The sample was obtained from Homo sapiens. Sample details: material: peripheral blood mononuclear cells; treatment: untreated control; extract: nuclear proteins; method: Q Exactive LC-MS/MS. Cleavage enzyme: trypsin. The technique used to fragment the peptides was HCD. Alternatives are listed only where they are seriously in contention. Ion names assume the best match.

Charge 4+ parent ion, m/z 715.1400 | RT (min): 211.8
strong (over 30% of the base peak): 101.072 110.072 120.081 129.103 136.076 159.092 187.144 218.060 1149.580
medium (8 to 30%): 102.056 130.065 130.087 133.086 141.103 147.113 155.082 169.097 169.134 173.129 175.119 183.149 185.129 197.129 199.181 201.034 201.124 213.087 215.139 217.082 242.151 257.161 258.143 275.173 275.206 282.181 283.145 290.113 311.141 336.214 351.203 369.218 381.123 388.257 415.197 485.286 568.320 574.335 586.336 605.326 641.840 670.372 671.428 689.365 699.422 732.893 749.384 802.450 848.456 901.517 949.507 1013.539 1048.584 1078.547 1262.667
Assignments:
101.072	immonium Q
102.056	immonium E
129.103	y1-H2O
130.087	y1-NH3
147.113	y1
275.206	y2
485.286	b4
568.320	b5-H2O
586.336	b5
641.840	b12 2+
689.365	b13-H2O 2+
699.422	b6
732.893	b14-H2O 2+
749.384	y6
848.456	y7
949.507	y8
1013.539	b9
1078.547	y9
1149.580	y10
1262.667	y11
Peptide call: RKAETIQADTPALSLIAETVEDMVKK (near certain)
Elemental formula: C123H213N33O42S
Calculated mass: 2856.5267 Da
Precursor mass error: +1.5 ppm
Cleavages seen: 13 of 25
Measured neutral mass: 2856.531 Da